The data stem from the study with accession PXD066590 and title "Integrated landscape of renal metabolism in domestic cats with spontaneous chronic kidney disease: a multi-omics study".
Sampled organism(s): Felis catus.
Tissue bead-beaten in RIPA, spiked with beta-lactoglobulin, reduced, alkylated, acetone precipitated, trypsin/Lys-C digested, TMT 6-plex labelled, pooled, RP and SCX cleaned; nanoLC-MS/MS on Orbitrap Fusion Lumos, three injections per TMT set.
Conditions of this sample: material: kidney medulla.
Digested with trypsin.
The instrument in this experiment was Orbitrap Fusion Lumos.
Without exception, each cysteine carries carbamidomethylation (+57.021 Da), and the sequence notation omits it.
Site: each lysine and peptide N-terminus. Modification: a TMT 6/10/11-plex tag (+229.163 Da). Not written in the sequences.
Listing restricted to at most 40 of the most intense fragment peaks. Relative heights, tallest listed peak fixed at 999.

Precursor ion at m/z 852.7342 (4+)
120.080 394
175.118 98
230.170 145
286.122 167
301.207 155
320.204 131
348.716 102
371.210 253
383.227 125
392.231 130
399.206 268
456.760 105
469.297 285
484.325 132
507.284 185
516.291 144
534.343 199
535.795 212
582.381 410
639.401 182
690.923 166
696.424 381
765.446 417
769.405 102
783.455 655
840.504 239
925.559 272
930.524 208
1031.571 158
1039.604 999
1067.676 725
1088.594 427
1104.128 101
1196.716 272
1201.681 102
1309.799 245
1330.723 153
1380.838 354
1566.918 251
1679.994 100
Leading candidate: APALGGSFTGLEPMGLLWALEPEKPLVR (0.99)
Monoisotopic mass: 3406.9093 Da
Error: -0.5 ppm
Bond coverage: 20 of 27
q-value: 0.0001
Source protein: Acyl-CoA thioesterase 2 (LOC101092274, A0ABI8A1C5)
Location: 103-130
Taxon: Felis catus
Observed mass: 3406.908 Da
Residues the ladder does not order: P2-A3, P13-M14, G15-L16, P22-K24, P25-V27
Fragment matches:
immonium F 120.080
y1 175.118
intact tag 230.170
PMG internal 286.122
b1 301.207
LWA internal 371.210
PMGL internal 399.206
b3 469.297
y4 484.325
y7^2 534.343
b4 582.381
b5 639.401
y10^2 690.923
b6 696.424
b7-H2O 765.446
b7 783.455
y12^2 840.504
y14^2 925.559
b8 930.524
b9 1031.571
y16^2 1039.604
y7 1067.676
b10 1088.594
y17^2 1104.128
y8 1196.716
b11 1201.681
y9 1309.799
b12 1330.723
y10 1380.838
y11 1566.918
y12 1679.994